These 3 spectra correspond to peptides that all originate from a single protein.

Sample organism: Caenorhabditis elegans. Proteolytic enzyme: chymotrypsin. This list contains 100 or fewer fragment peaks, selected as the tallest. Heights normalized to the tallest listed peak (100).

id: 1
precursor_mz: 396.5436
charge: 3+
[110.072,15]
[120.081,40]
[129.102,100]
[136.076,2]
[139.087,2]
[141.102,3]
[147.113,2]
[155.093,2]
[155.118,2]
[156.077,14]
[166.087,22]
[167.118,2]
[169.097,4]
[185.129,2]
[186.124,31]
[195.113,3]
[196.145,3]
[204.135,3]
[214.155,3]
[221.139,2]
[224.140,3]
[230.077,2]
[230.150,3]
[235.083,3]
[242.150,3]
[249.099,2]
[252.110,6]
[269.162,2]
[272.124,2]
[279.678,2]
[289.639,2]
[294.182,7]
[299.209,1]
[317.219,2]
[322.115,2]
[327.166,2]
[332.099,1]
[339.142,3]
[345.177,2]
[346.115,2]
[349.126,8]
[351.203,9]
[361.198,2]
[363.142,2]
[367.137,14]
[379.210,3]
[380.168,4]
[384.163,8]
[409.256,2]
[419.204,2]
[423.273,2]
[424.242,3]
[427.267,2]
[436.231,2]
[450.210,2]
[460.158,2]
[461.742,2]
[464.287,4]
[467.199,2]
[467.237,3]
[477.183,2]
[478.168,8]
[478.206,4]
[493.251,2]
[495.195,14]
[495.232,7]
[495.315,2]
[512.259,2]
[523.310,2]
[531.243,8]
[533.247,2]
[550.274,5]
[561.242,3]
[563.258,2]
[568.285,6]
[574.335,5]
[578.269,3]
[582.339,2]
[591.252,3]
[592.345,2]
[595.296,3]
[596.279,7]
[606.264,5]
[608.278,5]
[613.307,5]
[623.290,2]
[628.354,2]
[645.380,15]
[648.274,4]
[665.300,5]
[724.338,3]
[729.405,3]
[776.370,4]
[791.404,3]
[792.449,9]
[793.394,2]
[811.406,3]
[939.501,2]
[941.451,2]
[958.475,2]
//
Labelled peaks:
y1	166.087
y2	294.182
y3	351.203
y4	464.287
y5	592.345
y6	729.405
y8	958.475
b2	230.150
b3	345.177
b5	596.279
b6	724.338
y8-NH3	941.451
b3-H2O	327.166
b5-H2O	578.269
b5-H2O++	289.639
a5	568.285
internal-LGK	299.209
internal-DNH	367.137
internal-HQL	379.210
internal-NHQ	380.168
internal-QLGK	427.267
internal-HQLG	436.231
internal-NHQL	493.251
internal-DNHQ	495.195
internal-KDNH	495.232
immonium H	110.072
immonium F	120.081
Rank 1: TKDNHQLGKF, 99%

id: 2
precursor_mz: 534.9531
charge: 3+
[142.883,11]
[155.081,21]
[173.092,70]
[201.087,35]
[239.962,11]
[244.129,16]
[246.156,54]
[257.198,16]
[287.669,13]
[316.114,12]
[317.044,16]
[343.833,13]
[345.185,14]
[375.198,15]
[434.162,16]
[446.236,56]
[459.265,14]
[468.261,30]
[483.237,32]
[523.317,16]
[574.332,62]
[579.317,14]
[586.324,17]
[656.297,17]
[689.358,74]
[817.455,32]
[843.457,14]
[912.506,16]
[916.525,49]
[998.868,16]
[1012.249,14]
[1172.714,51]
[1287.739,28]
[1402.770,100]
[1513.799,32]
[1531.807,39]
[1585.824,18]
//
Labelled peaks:
y2	246.156
y3	375.198
y4	446.236
y5	574.332
y5++	287.669
y6	689.358
y6++	345.185
y7	817.455
y8	916.525
y10	1172.714
y11	1287.739
y12	1402.770
y12+++	468.261
y13	1531.807
b2	201.087
b3	316.114
b10++	579.317
y13-H2O	1513.799
a2	173.092
internal-DK	244.129
internal-KK	257.198
Rank 1: AEDDKKVKDKAEAR, 99%

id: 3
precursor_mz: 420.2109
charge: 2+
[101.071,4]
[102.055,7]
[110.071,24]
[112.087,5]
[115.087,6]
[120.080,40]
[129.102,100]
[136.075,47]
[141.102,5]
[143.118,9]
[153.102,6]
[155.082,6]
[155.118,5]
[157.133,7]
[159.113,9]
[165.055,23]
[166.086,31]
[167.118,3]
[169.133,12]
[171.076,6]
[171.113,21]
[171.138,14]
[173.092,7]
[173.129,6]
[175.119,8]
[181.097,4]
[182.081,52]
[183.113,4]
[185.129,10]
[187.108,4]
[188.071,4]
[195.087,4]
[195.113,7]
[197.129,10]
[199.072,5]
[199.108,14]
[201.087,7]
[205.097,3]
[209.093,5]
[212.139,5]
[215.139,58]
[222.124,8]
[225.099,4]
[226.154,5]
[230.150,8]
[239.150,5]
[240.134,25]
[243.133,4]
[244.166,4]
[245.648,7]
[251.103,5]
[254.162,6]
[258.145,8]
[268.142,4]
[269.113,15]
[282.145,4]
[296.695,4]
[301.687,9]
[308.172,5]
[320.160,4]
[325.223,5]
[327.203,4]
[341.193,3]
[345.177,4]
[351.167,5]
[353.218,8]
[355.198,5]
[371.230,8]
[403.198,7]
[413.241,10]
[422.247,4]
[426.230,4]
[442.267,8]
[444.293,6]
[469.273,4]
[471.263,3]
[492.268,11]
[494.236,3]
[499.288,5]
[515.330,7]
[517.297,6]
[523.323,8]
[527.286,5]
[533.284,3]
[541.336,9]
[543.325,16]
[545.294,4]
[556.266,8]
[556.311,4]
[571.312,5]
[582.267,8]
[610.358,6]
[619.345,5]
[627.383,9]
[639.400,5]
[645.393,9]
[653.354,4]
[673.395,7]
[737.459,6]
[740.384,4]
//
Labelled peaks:
y1	182.081
y2	269.113
b2	258.145
b3	371.230
b4	442.267
b5	571.312
y2-H2O	251.103
b2-H2O	240.134
b3-H2O	353.218
a2	230.150
immonium E	102.055
immonium Y	136.075
Rank 1: KEIAESY, 99%

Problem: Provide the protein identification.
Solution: Heat shock 70 kDa protein C (hsp-3, P27420).

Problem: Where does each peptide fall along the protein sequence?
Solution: KEIAESY (159-165), TKDNHQLGKF (478-487), AEDDKKVKDKAEAR (554-567).

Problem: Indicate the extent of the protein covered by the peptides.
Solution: 31 out of 661 residues (5%).